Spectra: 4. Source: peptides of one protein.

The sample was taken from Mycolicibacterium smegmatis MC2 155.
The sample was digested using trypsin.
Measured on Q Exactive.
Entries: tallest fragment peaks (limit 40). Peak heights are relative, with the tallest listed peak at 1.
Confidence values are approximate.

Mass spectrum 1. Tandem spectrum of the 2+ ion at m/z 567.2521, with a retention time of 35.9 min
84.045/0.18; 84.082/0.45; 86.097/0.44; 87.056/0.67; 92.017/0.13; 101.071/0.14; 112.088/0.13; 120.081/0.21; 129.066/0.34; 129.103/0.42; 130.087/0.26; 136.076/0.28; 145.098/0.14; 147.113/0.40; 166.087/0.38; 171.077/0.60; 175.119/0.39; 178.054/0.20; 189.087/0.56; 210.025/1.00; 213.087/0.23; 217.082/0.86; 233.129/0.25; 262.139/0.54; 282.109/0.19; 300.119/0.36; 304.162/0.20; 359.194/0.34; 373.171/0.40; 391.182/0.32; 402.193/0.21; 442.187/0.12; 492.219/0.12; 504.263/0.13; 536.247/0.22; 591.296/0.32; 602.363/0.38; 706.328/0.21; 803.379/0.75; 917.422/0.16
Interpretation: TDNPDSIEDK
Estimated confidence: high
Fragment ions: E-H2O immonium (84.05), K-NH3 immonium (84.08), L/I immonium (86.10), N immonium (87.06), y1-H2O (129.10), y1-NH3 (130.09), y1 (147.11), a2 (189.09), int(PD) (213.09), b2 (217.08), y2 (262.14), int(PDS-H2O) (282.11), int(PDS) (300.12), y3-H2O (373.17), y3 (391.18), y7++ (402.19), y4 (504.26), y5 (591.30), y6 (706.33), y7 (803.38), y8 (917.42)

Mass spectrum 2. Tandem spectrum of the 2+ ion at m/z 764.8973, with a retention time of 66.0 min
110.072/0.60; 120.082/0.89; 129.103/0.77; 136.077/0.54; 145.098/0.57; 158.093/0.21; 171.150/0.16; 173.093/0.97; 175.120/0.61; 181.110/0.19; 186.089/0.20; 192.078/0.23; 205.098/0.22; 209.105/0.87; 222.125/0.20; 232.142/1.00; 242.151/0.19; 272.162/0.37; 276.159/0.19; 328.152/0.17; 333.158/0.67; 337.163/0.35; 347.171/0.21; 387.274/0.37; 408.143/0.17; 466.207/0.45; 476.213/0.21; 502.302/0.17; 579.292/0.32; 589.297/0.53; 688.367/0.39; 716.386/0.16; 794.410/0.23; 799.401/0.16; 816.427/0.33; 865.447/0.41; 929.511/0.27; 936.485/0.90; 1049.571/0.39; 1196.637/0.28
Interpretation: FGQFIAAYEDIVR
Estimated confidence: high
Fragment ions: F immonium (120.08), Y immonium (136.08), y1-NH3 (158.09), y1 (175.12), b2 (205.10), b3 (333.16), y3 (387.27), int(YED) (408.14), y4 (502.30), y6 (794.41), y7 (865.45), y8 (936.49), y9 (1049.57), y10 (1196.64)

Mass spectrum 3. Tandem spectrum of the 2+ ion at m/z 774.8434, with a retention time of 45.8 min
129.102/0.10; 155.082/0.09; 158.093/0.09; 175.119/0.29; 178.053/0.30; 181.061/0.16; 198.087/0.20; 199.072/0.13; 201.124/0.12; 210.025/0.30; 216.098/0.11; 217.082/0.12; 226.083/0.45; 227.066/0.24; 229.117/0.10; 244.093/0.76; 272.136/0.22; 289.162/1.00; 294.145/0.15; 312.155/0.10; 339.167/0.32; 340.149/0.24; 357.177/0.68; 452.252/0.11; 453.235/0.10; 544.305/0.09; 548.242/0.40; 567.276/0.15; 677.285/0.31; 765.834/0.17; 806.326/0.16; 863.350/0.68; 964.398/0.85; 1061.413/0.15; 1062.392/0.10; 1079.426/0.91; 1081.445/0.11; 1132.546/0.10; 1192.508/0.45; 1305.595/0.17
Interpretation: QDLLDTGEEGSDNR
Estimated confidence: high
Fragment ions: y1-NH3 (158.09), y1 (175.12), int(DT-H2O) (199.07), int(DL-CO) (201.12), a2 (216.10), int(DT) (217.08), b2-H2O (226.08), b2-NH3 (227.07), int(DL) (229.12), b2 (244.09), y2-NH3 (272.14), y2 (289.16), b3-H2O (339.17), b3-NH3 (340.15), b3 (357.18), b4-H2O (452.25), b4-NH3 (453.24), y5 (548.24), b5-H2O (567.28), y6 (677.29), parent-H2O++ (765.83), y7 (806.33), y8 (863.35), y9 (964.40), y10-H2O (1061.41), y10-NH3 (1062.39), y10 (1079.43), y11 (1192.51), y12 (1305.60)

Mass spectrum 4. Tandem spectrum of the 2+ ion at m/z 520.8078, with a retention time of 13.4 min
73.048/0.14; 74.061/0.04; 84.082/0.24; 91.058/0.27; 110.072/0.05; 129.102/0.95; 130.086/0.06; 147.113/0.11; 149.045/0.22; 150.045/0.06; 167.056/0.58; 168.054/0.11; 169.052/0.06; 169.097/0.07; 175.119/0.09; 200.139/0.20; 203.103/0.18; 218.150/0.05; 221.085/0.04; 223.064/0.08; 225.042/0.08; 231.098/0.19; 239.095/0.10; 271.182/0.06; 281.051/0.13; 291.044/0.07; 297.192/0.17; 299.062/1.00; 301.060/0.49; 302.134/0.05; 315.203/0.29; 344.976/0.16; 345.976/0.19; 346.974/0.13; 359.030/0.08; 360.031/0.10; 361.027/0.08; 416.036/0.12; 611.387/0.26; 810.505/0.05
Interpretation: TEAKPAKPAK
Estimated confidence: high
Fragment ions: a1 (74.06), K-NH3 immonium (84.08), y1-H2O (129.10), y1-NH3 (130.09), y1 (147.11), y2-H2O (200.14), a2 (203.10), y2 (218.15), b2 (231.10), y3-H2O (297.19), b3 (302.13), y3 (315.20), y6 (611.39)

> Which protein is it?
Multifunctional 2-oxoglutarate metabolism enzyme (kgd, A0R2B1).

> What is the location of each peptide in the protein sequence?
TEAKPAKPAK (83-92), FGQFIAAYEDIVR (224-236), TDNPDSIEDK (357-366), QDLLDTGEEGSDNR (621-634).

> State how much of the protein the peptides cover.
Coverage by residue: 47 of 1227 (4%).